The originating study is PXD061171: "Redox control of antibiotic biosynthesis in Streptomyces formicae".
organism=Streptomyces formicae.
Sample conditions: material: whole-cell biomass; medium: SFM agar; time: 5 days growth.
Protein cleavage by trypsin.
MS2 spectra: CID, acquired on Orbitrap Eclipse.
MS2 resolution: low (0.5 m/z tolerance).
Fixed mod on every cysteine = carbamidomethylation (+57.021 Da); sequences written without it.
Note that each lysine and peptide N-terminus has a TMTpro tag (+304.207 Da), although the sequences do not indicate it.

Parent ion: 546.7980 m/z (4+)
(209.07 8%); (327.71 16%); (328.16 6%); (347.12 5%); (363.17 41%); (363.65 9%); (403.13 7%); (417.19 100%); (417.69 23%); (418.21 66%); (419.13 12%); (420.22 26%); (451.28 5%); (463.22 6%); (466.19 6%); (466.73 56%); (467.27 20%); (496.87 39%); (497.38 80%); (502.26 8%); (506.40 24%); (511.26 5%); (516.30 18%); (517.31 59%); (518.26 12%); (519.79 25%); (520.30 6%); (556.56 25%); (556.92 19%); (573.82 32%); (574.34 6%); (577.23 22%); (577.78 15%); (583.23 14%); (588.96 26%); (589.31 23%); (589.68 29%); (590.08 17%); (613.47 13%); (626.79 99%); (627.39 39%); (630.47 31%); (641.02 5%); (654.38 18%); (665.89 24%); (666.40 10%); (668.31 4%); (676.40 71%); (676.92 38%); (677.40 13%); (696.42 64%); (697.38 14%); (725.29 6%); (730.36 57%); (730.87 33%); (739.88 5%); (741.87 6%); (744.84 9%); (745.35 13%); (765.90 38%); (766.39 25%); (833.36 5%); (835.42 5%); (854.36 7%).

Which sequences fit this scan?
1) DYIHVVDLAEAHVATAR (0.99)

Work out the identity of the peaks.
mz,ion
327.71,y6++
363.17,y7++
417.19,b4++
420.22,b1
463.22,y9++
466.73,b5++
516.30,b6++
517.31,y5
518.26,y5 M+1
519.79,y10++
556.92,b12+++
573.82,b7++
577.23,y11++
583.23,b2
589.31,y16+++
613.47,b14+++
626.79,y12++
630.47,b8++
654.38,y6
665.89,b9++
668.31,a3
676.40,y13++
696.42,b3
697.38,b3 M+1
725.29,y7
730.36,b10++
745.35,y14++
765.90,b11++
833.36,b4
854.36,y8